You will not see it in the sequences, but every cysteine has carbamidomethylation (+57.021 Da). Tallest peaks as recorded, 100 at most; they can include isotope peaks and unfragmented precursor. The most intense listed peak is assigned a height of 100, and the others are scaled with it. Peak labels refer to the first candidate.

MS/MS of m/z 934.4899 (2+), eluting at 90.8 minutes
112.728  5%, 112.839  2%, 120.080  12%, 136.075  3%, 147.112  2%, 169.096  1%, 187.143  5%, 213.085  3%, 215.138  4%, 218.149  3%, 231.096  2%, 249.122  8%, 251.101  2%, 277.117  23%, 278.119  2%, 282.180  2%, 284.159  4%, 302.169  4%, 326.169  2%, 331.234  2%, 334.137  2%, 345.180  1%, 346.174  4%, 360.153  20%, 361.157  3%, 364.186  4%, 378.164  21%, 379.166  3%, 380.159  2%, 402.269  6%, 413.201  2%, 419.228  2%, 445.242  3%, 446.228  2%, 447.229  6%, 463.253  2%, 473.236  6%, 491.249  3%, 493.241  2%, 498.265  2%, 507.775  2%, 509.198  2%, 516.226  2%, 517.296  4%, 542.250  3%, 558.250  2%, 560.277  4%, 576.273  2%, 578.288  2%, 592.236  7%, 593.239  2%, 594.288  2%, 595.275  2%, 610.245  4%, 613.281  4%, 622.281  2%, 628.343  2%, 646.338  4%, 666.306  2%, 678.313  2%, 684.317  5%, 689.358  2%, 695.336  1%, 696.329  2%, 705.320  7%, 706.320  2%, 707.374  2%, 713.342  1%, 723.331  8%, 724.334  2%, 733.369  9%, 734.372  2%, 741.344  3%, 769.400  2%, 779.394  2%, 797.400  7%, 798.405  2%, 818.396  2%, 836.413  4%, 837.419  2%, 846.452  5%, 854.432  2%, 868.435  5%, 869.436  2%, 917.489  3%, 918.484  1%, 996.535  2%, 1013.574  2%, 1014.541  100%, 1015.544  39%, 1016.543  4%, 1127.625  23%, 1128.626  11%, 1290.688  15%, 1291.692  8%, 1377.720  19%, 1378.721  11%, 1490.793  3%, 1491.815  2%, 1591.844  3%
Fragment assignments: y1 +K (147.11); y2 +A (218.15); y3 +L (331.23); y4 +A (402.27); y5 +D (517.30); y6 +Q[+0.9840] (646.34); y7 +S (733.37); y8 +L (846.45); y9 +A (917.49); y10 +P (1014.54); y10(2+) (507.78); y11 +L (1127.63); y12 +Y (1290.69); y13 +S (1377.72); y13(2+) (689.36); y14 +L (1490.79); y15 +T (1591.84); b2 +FE (277.12); b3 +T (378.16); b4 +L (491.25); b6 +SY (741.34); b7 +L (854.43); y10-H2O (996.54); b3-H2O (360.15); b4-H2O (473.24); b6-H2O (723.33); b7-H2O (836.41); a2 (249.12); a4 (463.25); a6 (713.34); int PA (169.10); int TL-CO (187.14); int ET-H2O (213.09); int TL (215.14); int ET (231.10); int SY (251.10); int LPA (282.18); int TLS-H2O (284.16); int TLS (302.17); int LSY-H2O (346.17); int LSY (364.19); int YLPA (445.24); int PALSQ[+0.9840]D (613.28); F immonium (120.08); Y immonium (136.08); b2 M+1 (278.12); b3-H2O M+1 (361.16); b3 M+1 (379.17); b6-H2O M+1 (724.33); y7 M+1 (734.37); b7-H2O M+1 (837.42); y10 M+1 (1015.54); y10 M+2 (1016.54); y11 M+1 (1128.63); y12 M+1 (1291.69); y13 M+1 (1378.72)
Match: FETLSYLPALSQ[+0.9840]DALAK
ID confidence: firm
Lower-ranked matches: none found
Precursor error: +2.0 ppm | Share of listed intensity explained: 80% | Backbone bonds with an ion: 15 of 16 | Measured neutral mass: 1866.965 Da

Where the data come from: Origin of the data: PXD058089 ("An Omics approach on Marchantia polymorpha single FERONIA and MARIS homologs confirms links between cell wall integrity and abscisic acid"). The sample derives from Marchantia polymorpha. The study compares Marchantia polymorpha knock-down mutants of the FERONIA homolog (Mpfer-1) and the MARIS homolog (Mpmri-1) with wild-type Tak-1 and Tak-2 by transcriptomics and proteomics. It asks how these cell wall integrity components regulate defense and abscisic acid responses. Experimental condition: run type: fraction series; material: thallus with rhizoids; pooled conditions: Tak-1, Tak-2, Mpfer-1, Mpmri-1; extract: strong cation exchange fractionation; fraction: SCX fraction 6. Proteolysis: trypsin. Spectra from Q Exactive Plus, fragmentation method HCD.